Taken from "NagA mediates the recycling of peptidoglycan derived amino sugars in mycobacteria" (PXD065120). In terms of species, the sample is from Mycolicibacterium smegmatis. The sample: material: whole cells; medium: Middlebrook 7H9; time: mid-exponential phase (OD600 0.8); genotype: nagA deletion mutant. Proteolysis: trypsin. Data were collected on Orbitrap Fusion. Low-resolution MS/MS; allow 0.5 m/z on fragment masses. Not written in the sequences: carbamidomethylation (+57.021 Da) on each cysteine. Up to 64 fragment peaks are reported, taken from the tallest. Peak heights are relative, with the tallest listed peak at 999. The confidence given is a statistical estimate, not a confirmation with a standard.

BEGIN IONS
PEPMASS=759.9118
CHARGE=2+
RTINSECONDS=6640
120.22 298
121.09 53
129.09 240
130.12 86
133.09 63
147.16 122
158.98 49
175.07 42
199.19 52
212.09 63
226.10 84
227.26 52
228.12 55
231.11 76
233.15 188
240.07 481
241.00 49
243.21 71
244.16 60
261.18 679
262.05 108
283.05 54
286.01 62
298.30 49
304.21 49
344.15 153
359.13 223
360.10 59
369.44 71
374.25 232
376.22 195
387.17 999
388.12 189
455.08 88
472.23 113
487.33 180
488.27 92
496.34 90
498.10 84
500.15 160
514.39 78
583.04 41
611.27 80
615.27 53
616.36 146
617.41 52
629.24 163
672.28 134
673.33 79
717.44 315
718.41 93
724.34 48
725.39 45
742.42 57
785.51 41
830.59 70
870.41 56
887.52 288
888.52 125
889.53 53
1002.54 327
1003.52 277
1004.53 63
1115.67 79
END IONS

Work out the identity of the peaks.
F immonium (120.22), y1-H2O (129.09), y1 (147.16), b2-NH3 (240.07), y2-H2O (243.21), y2 (261.18), y6++ (359.13), y3 (374.25), a3 (376.22), b3-NH3 (387.17), b3-NH3 M+1 (388.12), y4 (487.33), b4-NH3 (500.15), b5-NH3 (615.27), y5 (616.36), y5 M+1 (617.41), b6-NH3 (672.28), y6 (717.44), y6 M+1 (718.41), b7-NH3 (785.51), y7 (830.59), y8-NH3 (870.41), y8 (887.52), y8 M+1 (888.52), y9 (1002.54), y10 (1115.67)

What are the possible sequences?
QQFLDGLTELINK (99%)